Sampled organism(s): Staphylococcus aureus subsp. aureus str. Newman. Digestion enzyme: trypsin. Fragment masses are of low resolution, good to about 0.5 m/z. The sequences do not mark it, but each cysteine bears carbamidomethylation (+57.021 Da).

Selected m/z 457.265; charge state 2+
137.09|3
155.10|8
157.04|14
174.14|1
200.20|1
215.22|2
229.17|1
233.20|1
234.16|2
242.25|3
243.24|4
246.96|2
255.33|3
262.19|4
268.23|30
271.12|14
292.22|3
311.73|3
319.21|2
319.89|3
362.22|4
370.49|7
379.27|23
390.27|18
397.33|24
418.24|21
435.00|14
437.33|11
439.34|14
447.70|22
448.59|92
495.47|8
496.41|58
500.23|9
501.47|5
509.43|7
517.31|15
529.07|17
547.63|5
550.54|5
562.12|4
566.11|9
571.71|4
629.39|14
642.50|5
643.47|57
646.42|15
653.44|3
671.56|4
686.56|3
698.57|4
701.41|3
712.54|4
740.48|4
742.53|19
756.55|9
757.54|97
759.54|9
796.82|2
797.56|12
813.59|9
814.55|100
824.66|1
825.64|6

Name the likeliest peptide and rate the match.
1) VGNFVEIK[+8.0142]: high

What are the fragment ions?
155.10: y1, 268.23: y2, 397.33: y3, 496.41: y4, 643.47: y5, 757.54: y6, 814.55: y7, 157.04: b2, 271.12: b3, 418.24: b4, 517.31: b5, 646.42: b6, 759.54: b7, 137.09: y1-H2O, 740.48: y6-NH3, 797.56: y7-NH3, 500.23: b5-NH3, 629.39: b6-NH3, 742.53: b7-NH3, 243.24: a3, 390.27: a4, 379.27: y3-H2O or y6²⁺, 448.59: p-H2O²⁺

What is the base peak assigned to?
That peak, m/z 814.55, is y7: the last 7 residues (GNFVEIK), charge 1+.

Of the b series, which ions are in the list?
b2, b3, b4, b5, b6 and b7.

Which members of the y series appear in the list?
y1, y2, y3, y4, y5, y6 and y7.

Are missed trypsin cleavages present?
None.